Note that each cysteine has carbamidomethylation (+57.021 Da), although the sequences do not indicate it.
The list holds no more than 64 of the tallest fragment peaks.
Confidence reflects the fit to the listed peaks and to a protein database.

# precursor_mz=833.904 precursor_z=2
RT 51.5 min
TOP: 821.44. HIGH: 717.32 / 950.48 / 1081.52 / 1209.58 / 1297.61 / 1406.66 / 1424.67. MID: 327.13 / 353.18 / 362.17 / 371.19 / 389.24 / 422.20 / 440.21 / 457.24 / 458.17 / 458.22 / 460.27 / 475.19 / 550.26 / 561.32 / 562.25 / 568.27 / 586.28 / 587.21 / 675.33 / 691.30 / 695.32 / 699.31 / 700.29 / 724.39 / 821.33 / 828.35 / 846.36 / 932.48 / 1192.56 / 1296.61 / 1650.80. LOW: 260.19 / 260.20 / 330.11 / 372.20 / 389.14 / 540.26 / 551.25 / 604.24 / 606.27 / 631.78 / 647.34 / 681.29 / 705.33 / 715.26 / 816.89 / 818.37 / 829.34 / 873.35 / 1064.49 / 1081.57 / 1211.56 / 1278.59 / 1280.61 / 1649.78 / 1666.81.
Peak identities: y2 +LK (260.20), y3 +E (389.24), y4 +A (460.27), y5 +T (561.32), y6 +Y (724.39), y7 +P (821.44), y8 +E (950.48), y9 +M (1081.52), y10 +Q (1209.58), y11 +S (1296.61), y12 +Q (1424.67), b3 +ELQ (371.19), b4 +S (458.22), b5 +Q (586.28), b6 +M (717.32), b7 +E (846.36), y8-H2O (932.48), y9-NH3 (1064.49), y10-NH3 (1192.56), y12-H2O (1406.66), b3-H2O (353.18), b4-H2O (440.21), b5-H2O (568.27), b6-H2O (699.31), b6-NH3 (700.29), b7-H2O (828.35), b7-NH3 (829.34), a7 (818.37), internal-PYT (362.17), internal-LQSQ (457.24), internal-PYTAE (562.25), internal-PYTAEL (675.33), y11+i (1297.61)
Hits: {"ELQSQMEPYTAELK": 0.99}
Mods: none
Theoretical neutral mass: 1665.7920 Da
Cleavages seen: 11 of 13
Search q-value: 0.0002

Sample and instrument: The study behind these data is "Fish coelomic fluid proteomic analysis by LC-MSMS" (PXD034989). Digestion of the proteins employed trypsin. The peptides were measured on timsTOF Pro.